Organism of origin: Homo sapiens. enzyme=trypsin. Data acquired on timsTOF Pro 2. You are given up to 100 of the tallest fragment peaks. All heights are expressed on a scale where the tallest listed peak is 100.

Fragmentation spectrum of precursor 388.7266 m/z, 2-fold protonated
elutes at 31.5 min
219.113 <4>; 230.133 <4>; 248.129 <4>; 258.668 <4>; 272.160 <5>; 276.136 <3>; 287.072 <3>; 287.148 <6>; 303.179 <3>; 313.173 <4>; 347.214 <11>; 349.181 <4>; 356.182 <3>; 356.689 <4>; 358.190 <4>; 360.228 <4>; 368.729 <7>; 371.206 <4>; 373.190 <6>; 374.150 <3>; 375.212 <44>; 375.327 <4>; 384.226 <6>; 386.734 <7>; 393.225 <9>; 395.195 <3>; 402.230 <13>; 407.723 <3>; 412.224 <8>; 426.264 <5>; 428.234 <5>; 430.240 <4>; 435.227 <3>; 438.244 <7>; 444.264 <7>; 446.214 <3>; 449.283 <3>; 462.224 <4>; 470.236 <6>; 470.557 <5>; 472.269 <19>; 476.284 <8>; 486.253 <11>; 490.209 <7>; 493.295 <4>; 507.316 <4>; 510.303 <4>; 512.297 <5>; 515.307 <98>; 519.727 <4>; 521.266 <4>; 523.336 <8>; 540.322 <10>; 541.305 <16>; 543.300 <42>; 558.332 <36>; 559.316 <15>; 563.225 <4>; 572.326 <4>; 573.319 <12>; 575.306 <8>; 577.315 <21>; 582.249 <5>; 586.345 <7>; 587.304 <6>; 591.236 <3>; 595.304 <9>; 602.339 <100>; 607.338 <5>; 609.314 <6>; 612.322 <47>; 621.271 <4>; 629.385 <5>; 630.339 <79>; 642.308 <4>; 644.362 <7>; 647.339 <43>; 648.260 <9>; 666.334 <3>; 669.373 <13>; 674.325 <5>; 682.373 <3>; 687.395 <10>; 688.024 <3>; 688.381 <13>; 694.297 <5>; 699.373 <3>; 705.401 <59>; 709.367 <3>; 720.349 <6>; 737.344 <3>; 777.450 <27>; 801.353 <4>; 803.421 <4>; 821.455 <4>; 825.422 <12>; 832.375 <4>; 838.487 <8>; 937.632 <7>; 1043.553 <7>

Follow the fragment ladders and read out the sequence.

Taking the precursor at m/z 388.7266 with its charge of 2+, we get a neutral mass of 775.439 Da.

From a start of water plus a proton (19.018), the y ions read from the C-terminal end:
y? 402.230: +383.212 = unidentified residues
y? 558.332: +156.102 = R
y? 705.401: +147.069 = F
The last y ion falls 71.04 short of MH+, which corresponds to A

The b-ion series, read from the N-terminus, with a start of 1.007 (one proton):
b2 219.113: +218.106 = a gap that may be A + F (this step gives no order)
b3 375.212: +156.099 = R
b4 472.269: +97.057 = P
b5 543.300: +71.031 = A
b6 630.339: +87.039 = S
Between the last b ion and the whole peptide (MH+ - H2O): 128.10 = K

The match is AFRPASK (calculated mass 775.434 Da).

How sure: 99%
Fragment ions: 402.230 -> y4 | 558.332 -> y5 | 705.401 -> y6 | 219.113 -> b2 | 375.212 -> b3 | 472.269 -> b4 | 543.300 -> b5 | 272.160 -> b5++ | 630.339 -> b6 | 384.226 -> y4-H2O | 540.322 -> y5-H2O | 541.305 -> y5-NH3 | 687.395 -> y6-H2O | 688.381 -> y6-NH3 | 358.190 -> b3-NH3 | 612.322 -> b6-H2O | 347.214 -> a3 | 515.307 -> a5 | 602.339 -> a6